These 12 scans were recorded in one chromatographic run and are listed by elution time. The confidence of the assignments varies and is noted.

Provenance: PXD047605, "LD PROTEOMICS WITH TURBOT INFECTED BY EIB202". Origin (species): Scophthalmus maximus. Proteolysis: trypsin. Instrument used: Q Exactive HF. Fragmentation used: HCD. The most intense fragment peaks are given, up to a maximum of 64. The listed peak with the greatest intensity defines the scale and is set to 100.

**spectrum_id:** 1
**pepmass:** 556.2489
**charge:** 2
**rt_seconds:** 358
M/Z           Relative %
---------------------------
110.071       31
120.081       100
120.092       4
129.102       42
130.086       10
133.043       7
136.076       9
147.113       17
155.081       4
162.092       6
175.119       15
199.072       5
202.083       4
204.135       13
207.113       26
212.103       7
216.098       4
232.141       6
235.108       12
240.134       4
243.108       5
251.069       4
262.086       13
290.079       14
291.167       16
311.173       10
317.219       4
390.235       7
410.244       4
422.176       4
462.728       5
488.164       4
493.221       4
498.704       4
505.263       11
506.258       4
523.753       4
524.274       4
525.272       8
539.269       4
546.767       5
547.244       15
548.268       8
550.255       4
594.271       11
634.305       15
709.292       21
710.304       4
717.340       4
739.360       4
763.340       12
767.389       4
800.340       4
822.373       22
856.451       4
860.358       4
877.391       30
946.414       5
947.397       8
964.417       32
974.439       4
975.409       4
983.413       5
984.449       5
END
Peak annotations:
y1 +K: 147.113
y2 +G: 204.135
y3 +S: 291.167
y4 +V: 390.235
y5 +D: 505.263
y6 +E: 634.305
y8 +NE: 877.391
y9 +S: 964.417
b2 +FS: 235.108
y1-H2O: 129.102
y1-NH3: 130.086
y8-NH3: 860.358
y9-H2O: 946.414
y9-NH3: 947.397
a2: 207.113
p-H2O(2+): 547.244
internal SN: 202.083
internal NEED: 488.164
immonium F: 120.081
Best hit: FSNEEDVSGK 0.99
Protein match: Microsomal glutathione S-transferase 1 (MGST1, A0A2U9BAV4) | Protein's organism: Scophthalmus maximus | Precursor neutral mass: 1110.483 Da

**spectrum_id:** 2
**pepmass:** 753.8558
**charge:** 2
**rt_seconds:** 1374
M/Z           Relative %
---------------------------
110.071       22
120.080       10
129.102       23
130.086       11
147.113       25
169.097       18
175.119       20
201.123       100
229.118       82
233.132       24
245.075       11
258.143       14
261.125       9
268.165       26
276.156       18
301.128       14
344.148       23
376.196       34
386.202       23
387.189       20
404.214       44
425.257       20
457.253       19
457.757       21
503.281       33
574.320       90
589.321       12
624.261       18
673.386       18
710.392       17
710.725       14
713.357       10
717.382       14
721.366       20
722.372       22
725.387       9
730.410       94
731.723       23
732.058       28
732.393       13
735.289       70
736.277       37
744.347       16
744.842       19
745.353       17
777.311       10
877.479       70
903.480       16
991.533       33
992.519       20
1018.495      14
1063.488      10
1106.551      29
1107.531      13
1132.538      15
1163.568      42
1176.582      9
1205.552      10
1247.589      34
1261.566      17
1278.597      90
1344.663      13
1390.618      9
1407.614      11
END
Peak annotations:
y1 +K: 147.113
y2 +E: 276.156
y3 +Q: 404.214
y4 +V: 503.281
y5 +A: 574.320
y6 +V: 673.386
y7 +G: 730.410
y8 +F: 877.479
y9 +N: 991.533
y10 +N[+0.9840]: 1106.551
y11 +G: 1163.568
y12 +D: 1278.597
b2 +VE: 229.118
b3 +D: 344.148
b7: 777.311
y1-H2O: 129.102
y1-NH3: 130.086
y2-H2O: 258.143
y3-H2O: 386.202
y3-NH3: 387.189
y12-NH3: 1261.566
y13-NH3: 1390.618
a2: 201.123
p-NH3(2+): 745.353
internal ED: 245.075
immonium F: 120.080
Best hit: VEDGN[+0.9840]NFGVAVQEK 0.60; VEDGNN[+0.9840]FGVAVQEK 0.40
Localization is not certain.
Precursor neutral mass: 1505.697 Da

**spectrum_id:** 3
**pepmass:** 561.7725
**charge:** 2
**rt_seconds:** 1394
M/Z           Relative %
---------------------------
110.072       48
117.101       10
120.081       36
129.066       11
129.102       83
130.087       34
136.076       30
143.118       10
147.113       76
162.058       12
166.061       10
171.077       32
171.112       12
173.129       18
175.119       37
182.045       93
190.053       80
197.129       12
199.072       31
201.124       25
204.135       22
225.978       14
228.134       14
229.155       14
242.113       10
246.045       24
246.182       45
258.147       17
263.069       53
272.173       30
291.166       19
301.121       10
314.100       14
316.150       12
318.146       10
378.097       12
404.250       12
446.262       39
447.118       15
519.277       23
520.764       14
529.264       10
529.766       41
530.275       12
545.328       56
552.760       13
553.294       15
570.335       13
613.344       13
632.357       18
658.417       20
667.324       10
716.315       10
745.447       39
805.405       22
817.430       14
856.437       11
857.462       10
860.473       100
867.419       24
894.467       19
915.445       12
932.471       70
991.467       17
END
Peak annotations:
y1 +K: 147.113
y2 +V: 246.182
y4 +AE: 446.262
y5 +V: 545.328
y6 +I: 658.417
y7 +S: 745.447
y8 +D: 860.473
b2 +DM[+15.9949]: 263.069
b3 +D: 378.097
y1-H2O: 129.102
y1-NH3: 130.087
y2-NH3: 229.155
b2-CH4SO: 199.072
b3-CH4SO: 314.100
b4-H2O: 447.118
internal DSI: 316.150
Best hit: DM[+15.9949]DSIVAEVK 0.99
Precursor neutral mass: 1121.530 Da

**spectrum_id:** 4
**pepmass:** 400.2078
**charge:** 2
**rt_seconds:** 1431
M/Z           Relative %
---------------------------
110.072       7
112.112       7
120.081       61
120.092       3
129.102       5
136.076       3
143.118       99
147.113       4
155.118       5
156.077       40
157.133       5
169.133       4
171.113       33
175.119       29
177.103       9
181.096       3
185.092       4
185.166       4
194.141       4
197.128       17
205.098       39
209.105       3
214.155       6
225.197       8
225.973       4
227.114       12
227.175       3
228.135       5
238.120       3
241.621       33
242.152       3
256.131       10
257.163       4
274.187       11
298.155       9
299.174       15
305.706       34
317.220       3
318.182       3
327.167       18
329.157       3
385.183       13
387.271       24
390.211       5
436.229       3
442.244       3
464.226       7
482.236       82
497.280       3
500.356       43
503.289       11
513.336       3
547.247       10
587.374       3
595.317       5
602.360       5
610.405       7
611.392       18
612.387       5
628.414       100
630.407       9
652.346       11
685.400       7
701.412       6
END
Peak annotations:
y1 +H: 156.077
y2 +A: 227.114
y3 +A: 298.155
y4 +S: 385.183
y5 +P: 482.236
y5(2+): 241.621
y6 +L: 595.317
y7 +G: 652.346
b2 +FG: 205.098
b3 +L: 318.182
y2-H2O: 209.105
y5-H2O: 464.226
a2: 177.103
internal PSA-H2O: 238.120
internal PSA: 256.131
internal PSAA: 327.167
immonium H: 110.072
immonium F: 120.081
Best hit: FGLPSAAH 0.99
Precursor neutral mass: 798.401 Da

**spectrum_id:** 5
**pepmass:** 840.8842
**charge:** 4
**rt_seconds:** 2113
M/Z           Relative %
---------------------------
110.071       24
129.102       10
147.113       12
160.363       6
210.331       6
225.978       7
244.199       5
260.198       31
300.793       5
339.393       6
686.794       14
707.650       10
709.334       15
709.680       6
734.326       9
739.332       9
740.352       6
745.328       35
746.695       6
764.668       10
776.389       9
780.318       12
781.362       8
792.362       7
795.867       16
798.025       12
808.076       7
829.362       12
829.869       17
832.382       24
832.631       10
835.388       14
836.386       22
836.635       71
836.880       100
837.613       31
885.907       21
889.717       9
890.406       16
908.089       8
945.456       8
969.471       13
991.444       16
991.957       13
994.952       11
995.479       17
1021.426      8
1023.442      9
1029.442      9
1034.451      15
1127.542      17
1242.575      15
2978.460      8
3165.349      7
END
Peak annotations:
y1 +K: 147.113
y2 +L: 260.198
y8: 969.471
y10 +GT: 1127.542
y11 +D: 1242.575
y14(2+) +PNH: 795.867
y19(3+): 709.334
y25(3+): 945.456
b9: 1021.426
b12(2+) +VDH: 686.794
b15(2+) +GEV: 829.362
b16(2+) +L: 885.907
b18(2+) +PN: 991.444
b20(3+) +HD: 745.328
b22(3+) +GT: 798.025
b24(3+) +FQ: 889.717
b28(3+): 1034.451
y1-H2O: 129.102
p-H2O(4+): 836.386
p-NH3(4+): 836.635
immonium H: 110.071
b15(2+) M+1: 829.869
p-NH3(4+) M+1: 836.880
Best hit: KDGED[-18.0106]LHEDVDHGEVLPNHDGTFQMSTDLK 0.10; KDGEDLHED[-18.0106]VDHGEVLPNHDGTFQMSTDLK 0.10; KD[-18.0106]GEDLHEDVDHGEVLPNHDGTFQMSTDLK 0.10
Localization is not certain.
Precursor neutral mass: 3359.508 Da

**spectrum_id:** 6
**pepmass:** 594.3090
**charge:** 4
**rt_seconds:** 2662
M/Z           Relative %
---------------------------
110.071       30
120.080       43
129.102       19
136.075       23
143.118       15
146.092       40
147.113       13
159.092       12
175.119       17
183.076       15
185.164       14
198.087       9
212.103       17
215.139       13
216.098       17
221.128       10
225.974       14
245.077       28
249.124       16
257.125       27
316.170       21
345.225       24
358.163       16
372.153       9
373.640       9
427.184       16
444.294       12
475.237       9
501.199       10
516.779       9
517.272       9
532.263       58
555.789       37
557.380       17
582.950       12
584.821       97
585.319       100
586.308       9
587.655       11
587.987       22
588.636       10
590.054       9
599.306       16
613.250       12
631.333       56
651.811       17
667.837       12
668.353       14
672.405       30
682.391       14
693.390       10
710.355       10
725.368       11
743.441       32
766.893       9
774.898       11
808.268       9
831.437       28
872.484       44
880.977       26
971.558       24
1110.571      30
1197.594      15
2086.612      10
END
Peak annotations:
y1 +R: 175.119
y3 +HY: 475.237
y4 +G: 532.263
y5 +V: 631.333
y5(2+): 316.170
y10: 1110.571
y10(2+): 555.789
y11 +S: 1197.594
y11(2+): 599.306
y12(2+) +H: 667.837
y14(2+) +TL: 774.898
y15(2+) +L: 831.437
y16(2+) +V: 880.977
y16(3+): 587.655
y18(3+) +EI: 668.353
b2 +[+57.0215]-AQ: 257.125
b3 +D: 372.153
b4 +E: 501.199
p-NH3(4+): 590.054
internal DEI: 358.163
immonium H: 110.071
immonium Y: 136.075
y16(3+) M+1: 587.987
Best hit: [+57.0215]-AQDEIVLTLHSPPDAVVGHYR 0.55
Precursor neutral mass: 2373.207 Da

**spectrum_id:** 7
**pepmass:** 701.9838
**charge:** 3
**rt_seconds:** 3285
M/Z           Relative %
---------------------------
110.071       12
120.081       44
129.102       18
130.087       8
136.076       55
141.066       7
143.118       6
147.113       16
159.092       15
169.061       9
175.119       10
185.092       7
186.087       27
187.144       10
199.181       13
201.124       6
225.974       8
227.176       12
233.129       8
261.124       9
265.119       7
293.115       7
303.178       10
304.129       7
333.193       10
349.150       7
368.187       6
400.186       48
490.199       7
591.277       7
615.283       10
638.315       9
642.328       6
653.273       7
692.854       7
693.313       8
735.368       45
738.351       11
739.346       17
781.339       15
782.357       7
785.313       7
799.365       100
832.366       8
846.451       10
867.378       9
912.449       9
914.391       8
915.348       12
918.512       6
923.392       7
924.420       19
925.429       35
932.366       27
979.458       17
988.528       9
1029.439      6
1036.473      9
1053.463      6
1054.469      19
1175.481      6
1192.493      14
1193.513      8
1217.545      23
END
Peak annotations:
y1 +K: 147.113
y5: 615.283
y7 +PS: 799.365
y7(2+): 400.186
y8 +L: 912.449
b7: 785.313
b9 +FP: 1029.439
b10 +Y: 1192.493
y1-H2O: 129.102
y1-NH3: 130.087
y6-CH4SO: 638.315
y7-CH4SO: 735.368
y7-CH4SO(2+): 368.187
b5-NH3: 490.199
b8-NH3: 915.348
immonium F: 120.081
immonium Y: 136.076
Best hit: ATGYNYDFPYLPSSAM[+15.9949]YK 0.90
Precursor neutral mass: 2102.930 Da

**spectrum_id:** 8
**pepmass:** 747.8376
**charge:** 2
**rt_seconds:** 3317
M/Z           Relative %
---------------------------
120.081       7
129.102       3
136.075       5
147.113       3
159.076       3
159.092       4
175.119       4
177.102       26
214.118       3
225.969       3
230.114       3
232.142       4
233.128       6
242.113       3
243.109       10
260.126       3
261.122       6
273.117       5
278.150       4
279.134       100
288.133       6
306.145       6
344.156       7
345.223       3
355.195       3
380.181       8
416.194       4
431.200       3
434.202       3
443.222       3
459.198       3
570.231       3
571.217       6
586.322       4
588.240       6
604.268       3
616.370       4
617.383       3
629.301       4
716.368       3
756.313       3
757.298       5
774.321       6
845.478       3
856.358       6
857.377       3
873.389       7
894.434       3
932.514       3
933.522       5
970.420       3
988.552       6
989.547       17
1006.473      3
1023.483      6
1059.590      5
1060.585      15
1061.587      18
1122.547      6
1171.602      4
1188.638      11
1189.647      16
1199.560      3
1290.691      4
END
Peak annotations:
y2 +PY: 279.134
y3 +T: 380.181
b2 +TG: 159.076
b3 +N: 273.117
b4 +W: 459.198
b5 +E: 588.240
b6 +W: 774.321
b7 +V: 873.389
y2-H2O: 261.122
y5-H2O: 604.268
b5-H2O: 570.231
b5-NH3: 571.217
b6-H2O: 756.313
b6-NH3: 757.298
b7-NH3: 856.358
a4: 431.200
internal NQT: 344.156
internal VNQT: 443.222
immonium Y: 136.075
immonium W: 159.092
Best hit: TGNWEWVNQTPY 0.99
Precursor neutral mass: 1493.661 Da

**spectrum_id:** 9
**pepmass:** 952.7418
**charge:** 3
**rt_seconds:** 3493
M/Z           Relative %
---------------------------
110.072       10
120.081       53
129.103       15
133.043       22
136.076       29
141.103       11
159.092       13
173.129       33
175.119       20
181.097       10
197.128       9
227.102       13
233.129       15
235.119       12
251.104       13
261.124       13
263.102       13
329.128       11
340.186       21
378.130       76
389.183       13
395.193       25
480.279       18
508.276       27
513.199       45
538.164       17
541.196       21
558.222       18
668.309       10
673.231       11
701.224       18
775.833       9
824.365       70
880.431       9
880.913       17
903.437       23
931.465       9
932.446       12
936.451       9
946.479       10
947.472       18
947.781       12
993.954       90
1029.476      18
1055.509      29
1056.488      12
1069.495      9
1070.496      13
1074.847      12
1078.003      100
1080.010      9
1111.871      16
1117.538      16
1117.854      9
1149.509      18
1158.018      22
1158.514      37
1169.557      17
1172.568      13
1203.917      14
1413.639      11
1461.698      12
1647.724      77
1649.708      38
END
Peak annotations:
y1 +R: 175.119
y8: 1055.509
y9 +N: 1169.557
y12(2+) +HED: 775.833
y13 +P: 1647.724
y13(2+): 824.365
y14(2+) +I: 880.913
y16(2+) +PE: 993.954
y17(2+) +A: 1029.476
y18(2+) +P: 1078.003
y19(2+) +C[+57.0215]: 1158.018
b2 +FD: 263.102
b3 +D: 378.130
b4 +Y: 541.196
b5 +C[+57.0215]: 701.224
y18-NH3(2+): 1069.495
y19-NH3(2+): 1149.509
a4: 513.199
a5: 673.231
internal PE: 227.102
internal PH: 235.119
internal C[+57.0215]PA: 329.128
internal PEI: 340.186
internal PAPE: 395.193
internal PAPEI: 508.276
immonium H: 110.072
immonium F: 120.081
immonium C(cam): 133.043
immonium Y: 136.076
y19(2+) M+1: 1158.514
Best hit: FDDYC[+57.0215]PAPEIPHEDNPFFTC[+57.0215]VER selected as M+1 0.99
Precursor neutral mass: 2855.204 Da (M+1 peak)

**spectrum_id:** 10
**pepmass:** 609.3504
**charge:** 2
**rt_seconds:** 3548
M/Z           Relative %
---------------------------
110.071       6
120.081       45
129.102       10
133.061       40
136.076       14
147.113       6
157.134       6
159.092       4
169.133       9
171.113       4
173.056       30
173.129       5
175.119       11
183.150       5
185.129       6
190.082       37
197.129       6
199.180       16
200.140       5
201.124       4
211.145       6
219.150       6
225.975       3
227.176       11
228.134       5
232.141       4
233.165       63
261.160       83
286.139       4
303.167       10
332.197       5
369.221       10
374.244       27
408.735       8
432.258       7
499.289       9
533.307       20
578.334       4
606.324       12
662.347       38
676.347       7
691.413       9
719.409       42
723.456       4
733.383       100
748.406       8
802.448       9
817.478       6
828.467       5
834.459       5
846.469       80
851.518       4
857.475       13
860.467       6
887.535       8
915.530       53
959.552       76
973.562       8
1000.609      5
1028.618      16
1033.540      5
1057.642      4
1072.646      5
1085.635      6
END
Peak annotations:
y1 +N: 133.061
y2 +G: 190.082
y3 +I: 303.167
y5 +PV: 499.289
b2 +LP: 211.145
b7: 606.324
b8 +L: 719.409
b10 +PV: 915.530
b11 +I: 1028.618
b12 +G: 1085.635
y2-NH3: 173.056
y3-NH3: 286.139
a2: 183.150
a7: 578.334
a8: 691.413
a10: 887.535
a12: 1057.642
Best hit: LPPGPSGLPVIGN 0.99
Precursor neutral mass: 1216.686 Da

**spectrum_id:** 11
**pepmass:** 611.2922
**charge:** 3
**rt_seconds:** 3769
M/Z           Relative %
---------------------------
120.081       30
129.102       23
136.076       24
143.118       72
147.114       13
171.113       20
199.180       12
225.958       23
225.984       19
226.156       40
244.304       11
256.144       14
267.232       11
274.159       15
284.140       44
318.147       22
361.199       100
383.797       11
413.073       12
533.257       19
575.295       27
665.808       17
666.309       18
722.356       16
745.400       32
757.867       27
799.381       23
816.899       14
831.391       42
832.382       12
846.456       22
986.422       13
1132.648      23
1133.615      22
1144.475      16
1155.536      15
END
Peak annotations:
y2 +WR: 361.199
y4 +VD: 575.295
y6 +GI: 745.400
y7 +T: 846.456
y11(2+): 665.808
y12(2+) +L: 722.356
y13(2+) +A: 757.867
y14(2+) +M[+15.9949]: 831.391
b2 +GI: 171.113
b3 +M[+15.9949]: 318.147
b9: 986.422
b11 +TG: 1144.475
y14-CH4SO(2+): 799.381
a2: 143.118
immonium Y: 136.076
y11(2+) M+1: 666.309
Best hit: GIM[+15.9949]ALDSPYTGIVDWR with a sodium ion in place of a proton (+21.982 Da); the site is not settled 0.90
Precursor neutral mass: 1830.855 Da

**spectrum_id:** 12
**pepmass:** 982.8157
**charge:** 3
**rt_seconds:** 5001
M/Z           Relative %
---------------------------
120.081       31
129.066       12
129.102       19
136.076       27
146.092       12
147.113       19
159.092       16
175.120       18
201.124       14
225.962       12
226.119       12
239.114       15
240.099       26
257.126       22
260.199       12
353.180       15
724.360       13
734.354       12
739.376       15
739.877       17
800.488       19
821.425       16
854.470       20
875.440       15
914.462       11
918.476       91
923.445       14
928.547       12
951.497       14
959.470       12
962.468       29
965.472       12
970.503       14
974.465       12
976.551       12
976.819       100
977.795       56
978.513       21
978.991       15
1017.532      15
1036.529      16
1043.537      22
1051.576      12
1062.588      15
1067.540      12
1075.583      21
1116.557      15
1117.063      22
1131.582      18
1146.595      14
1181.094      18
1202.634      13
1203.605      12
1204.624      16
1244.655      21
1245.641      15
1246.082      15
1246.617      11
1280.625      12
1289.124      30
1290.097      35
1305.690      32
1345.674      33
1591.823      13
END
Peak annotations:
y1 +K: 147.113
y2 +L: 260.199
y7: 800.488
y8 +Q: 928.547
y16(2+): 914.462
y17(2+) +Q: 978.513
y19(2+) +FE: 1116.557
y20(2+) +E: 1181.094
y22(2+) +SE: 1289.124
y23(2+) +L: 1345.674
b2 +QQ: 257.126
y1-H2O: 129.102
y22-NH3(2+): 1280.625
b2-H2O: 239.114
b2-NH3: 240.099
b3-NH3: 353.180
p-H2O(3+): 976.819
immonium F: 120.081
y19(2+) M+1: 1117.063
Best hit: QQLSEEFEQAQSTITEFQAQLDLLK with a sodium ion in place of a proton (+21.982 Da) (unlocalised) 0.40
Precursor neutral mass: 2945.425 Da